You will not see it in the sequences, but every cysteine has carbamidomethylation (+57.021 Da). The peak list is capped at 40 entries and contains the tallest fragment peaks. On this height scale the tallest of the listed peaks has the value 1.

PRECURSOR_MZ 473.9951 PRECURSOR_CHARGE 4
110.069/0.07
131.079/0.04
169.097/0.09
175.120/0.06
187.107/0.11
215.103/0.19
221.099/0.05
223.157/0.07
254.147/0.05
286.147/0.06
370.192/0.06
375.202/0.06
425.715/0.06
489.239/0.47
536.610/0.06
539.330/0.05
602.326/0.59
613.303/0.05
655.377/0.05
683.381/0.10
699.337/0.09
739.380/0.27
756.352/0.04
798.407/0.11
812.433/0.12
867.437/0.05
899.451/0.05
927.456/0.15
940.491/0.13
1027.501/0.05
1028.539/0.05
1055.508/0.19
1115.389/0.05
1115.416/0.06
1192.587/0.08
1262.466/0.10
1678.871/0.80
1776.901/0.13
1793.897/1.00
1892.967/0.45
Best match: VDALNREVEQHLNAER, probability 99%
PTMs: none
Calculated monoisotopic mass: 1891.9500 Da
Error: +0.7 ppm
Share of listed intensity explained: 64%
Bonds covered: 10 of 15
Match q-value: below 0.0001
Species: Sus scrofa
Neutral mass: 1891.951 Da
Fragment ions: 1793.897 (y15) | 1678.871 (y14) | 602.326 (y5) | 489.239 (y4) | 739.380 (y6) | 215.103 (b2) | 798.407 (b7) | 187.107 (a2) | 110.069 (imm. H) | 286.147 (y2-H2O) | 175.120 (y1) | 370.192 (y6^2+) | 375.202 (y3) | 425.715 (y7-NH3^2+) | 536.610 (y13^3+) | 867.437 (y7)

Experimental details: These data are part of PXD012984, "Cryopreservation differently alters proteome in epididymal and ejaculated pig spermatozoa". The analysed material came from Sus scrofa domesticus. Recorded for this sample: material: spermatozoa. The protease here was trypsin. These spectra were measured on TripleTOF 5600.